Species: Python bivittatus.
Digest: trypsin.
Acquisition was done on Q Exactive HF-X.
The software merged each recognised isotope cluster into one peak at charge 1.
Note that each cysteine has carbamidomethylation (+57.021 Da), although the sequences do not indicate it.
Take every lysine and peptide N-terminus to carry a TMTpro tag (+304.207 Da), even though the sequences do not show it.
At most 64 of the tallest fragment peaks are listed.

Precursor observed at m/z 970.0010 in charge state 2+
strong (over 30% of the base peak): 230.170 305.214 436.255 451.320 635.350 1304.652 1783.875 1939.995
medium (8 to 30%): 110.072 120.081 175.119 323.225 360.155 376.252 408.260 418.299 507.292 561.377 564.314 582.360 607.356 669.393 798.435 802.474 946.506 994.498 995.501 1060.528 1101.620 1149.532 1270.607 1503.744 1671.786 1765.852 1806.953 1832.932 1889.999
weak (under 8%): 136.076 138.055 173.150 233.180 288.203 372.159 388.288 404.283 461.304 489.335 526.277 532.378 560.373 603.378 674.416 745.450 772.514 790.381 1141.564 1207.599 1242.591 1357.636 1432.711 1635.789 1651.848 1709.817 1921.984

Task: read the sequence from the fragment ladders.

A precursor at m/z 970.0010 with charge 2+ means a neutral mass of 1937.987 Da.

y ladder (C-terminus first), start = water + proton (19.018):
y1 451.320: +432.302 = K(+304.21)
y2 582.360: +131.040 = M
y3 669.393: +87.033 = S
y4 798.435: +129.042 = E
y6 1060.528: +262.093 = a gap that could be D + F, or M + M
y7 1207.599: +147.071 = F
y8 1304.652: +97.053 = P
y? 1432.711: +128.059 = a gap that could be Q, or A + G
y? 1503.744: +71.033 = A
Subtracting the last y ion from MH+: 435.25 = M with the terminal +304.21

b-ion series, N-terminus onward, starting at 1.007 (a proton):
b1 436.255: +435.248 = M with the terminal +304.21
b2 507.292: +71.037 = A
b3 564.314: +57.022 = G
b4 635.350: +71.036 = A
b? 994.498: +359.148 = an open gap
b? 1141.564: +147.066 = F
b? 1270.607: +129.043 = E
b? 1357.636: +87.029 = S
MH+ less water exceeds the last b ion by 563.35, corresponding to a gap that could be K(+304.21) + M

Given the precursor mass, the b ion at 994.498 and the y ion at 1060.528 break bonds that are 115.02 apart: D

The spectrum matches MAGAPFDFESMK, whose calculated mass is 1937.988 Da.

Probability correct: 0.99
What each peak is:
  120.081 immonium F
  305.214 cleaved tag
  360.155 internal PFD
  408.260 a1
  436.255 b1
  451.320 y1
  507.292 b2
  564.314 b3
  582.360 y2
  607.356 a4
  635.350 b4
  669.393 y3
  798.435 y4
  994.498 b7
  1060.528 y6
  1141.564 b8
  1207.599 y7
  1270.607 b9
  1304.652 y8
  1357.636 b10
  1432.711 y10
  1503.744 y11